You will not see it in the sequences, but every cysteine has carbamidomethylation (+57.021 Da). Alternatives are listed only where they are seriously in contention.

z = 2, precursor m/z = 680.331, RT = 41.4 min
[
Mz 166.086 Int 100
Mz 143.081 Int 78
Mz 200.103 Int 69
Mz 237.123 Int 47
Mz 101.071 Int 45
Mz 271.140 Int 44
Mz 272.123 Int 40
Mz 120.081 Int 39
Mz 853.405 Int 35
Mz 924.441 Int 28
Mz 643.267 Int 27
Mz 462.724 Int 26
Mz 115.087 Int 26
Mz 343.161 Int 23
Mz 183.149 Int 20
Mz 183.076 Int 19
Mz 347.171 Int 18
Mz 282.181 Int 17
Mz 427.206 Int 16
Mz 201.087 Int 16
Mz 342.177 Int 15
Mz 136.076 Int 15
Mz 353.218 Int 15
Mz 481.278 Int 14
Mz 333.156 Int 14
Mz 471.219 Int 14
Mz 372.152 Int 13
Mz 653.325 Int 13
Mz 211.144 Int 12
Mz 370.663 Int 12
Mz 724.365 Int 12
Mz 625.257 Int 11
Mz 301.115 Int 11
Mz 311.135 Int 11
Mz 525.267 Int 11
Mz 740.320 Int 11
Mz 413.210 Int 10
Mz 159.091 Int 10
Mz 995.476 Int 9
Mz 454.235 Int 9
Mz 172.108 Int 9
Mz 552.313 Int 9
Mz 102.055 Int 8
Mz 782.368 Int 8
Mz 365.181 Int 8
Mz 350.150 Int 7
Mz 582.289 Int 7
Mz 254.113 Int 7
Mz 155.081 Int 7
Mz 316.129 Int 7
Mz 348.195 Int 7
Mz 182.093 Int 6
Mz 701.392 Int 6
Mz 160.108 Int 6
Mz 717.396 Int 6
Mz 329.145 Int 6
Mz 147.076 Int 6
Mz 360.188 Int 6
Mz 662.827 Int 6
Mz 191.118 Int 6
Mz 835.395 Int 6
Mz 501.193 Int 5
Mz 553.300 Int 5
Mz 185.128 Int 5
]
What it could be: {"AAEAQGDPIAAQAF": 0.99}
Modified residues: none
Monoisotopic mass: 1358.6466 Da
Cleavages seen: 11 of 13
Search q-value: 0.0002
Neutral mass: 1358.647 Da
Residues the ladder does not order: G6-D7
Assigned peaks: 166.086 -> y1, 143.081 -> b2, 200.103 -> internal AQ, 237.123 -> y2, 101.071 -> immonium Q, 271.140 -> internal AAQ, 272.123 -> b3, 120.081 -> immonium F, 853.405 -> b9, 924.441 -> b10, 643.267 -> b7, 115.087 -> a2, 343.161 -> b4, 183.149 -> internal PI-CO, 183.076 -> internal AE-H2O, 347.171 -> y3-H2O, 282.181 -> internal PIA, 201.087 -> internal AE, 342.177 -> internal AAQA, 353.218 -> internal PIAA, 481.278 -> internal PIAAQ, 471.219 -> b5, 372.152 -> internal AQGD, 211.144 -> internal PI, 625.257 -> b7-H2O, 301.115 -> internal QGD, 311.135 -> internal EAQ-H2O, 740.320 -> b8, 995.476 -> b11, 172.108 -> internal AQ-CO, 552.313 -> internal PIAAQA, 102.055 -> immonium E, 365.181 -> y3, 254.113 -> b3-H2O, 717.396 -> y7, 329.145 -> internal EAQ, 835.395 -> b9-H2O, 185.128 -> internal IA

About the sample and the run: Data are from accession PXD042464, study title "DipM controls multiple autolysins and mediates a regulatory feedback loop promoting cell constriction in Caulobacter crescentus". The sample originates from Caulobacter vibrioides. Sample details: strain: NA1000 derivative; material: cells; extract: anti-FLAG co-immunoprecipitation after formaldehyde crosslinking. Digestion enzyme: trypsin. Instrument = Q Exactive Plus; fragmentation = HCD.